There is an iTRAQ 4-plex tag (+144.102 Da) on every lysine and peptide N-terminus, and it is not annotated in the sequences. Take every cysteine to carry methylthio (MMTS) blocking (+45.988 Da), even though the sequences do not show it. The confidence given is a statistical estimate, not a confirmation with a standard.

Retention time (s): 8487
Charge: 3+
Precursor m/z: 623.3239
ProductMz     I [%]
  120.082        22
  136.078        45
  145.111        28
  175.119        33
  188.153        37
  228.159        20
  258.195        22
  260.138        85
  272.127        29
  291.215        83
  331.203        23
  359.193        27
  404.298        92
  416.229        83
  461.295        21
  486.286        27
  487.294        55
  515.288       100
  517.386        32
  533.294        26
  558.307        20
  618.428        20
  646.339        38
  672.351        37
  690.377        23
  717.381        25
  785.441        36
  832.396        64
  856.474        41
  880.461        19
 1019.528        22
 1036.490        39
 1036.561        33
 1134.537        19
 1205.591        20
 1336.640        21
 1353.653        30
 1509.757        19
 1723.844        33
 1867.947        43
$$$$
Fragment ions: Y immonium = 136.078 | cleaved tag = 145.111 | y1 = 175.119 | b1 = 260.138 | b3 = 416.229 | b4 = 515.288 | b5 = 646.339 | y5-17 = 672.351 | b6 = 717.381 | y6-17 = 785.441 | b7 = 832.396 | y7-17 = 856.474 | y8-17 = 1019.528 | y8 = 1036.561 | y10-17 = 1205.591 | y11-17 = 1336.640 | y11 = 1353.653 | y13 = 1509.757
Peptide call: DVGVMADYALNMLRR, near certain
Elemental formula: C77[13C]3H134N23[15N]O23S2 | Precursor neutral mass: 1866.950 Da | Stretches of unproven order: Y8-R14

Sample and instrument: Sample source (organism): Acidithiobacillus ferrooxidans ATCC 53993. Experimental condition: strain: ATCC 53993; material: cells; itraq mix: control (114), adapted to 100 mM CdSO4 (115), 60 min shock in 75 mM CdSO4 (116). Proteins were subjected to digestion with trypsin. The mass spectrometer was TripleTOF 5600.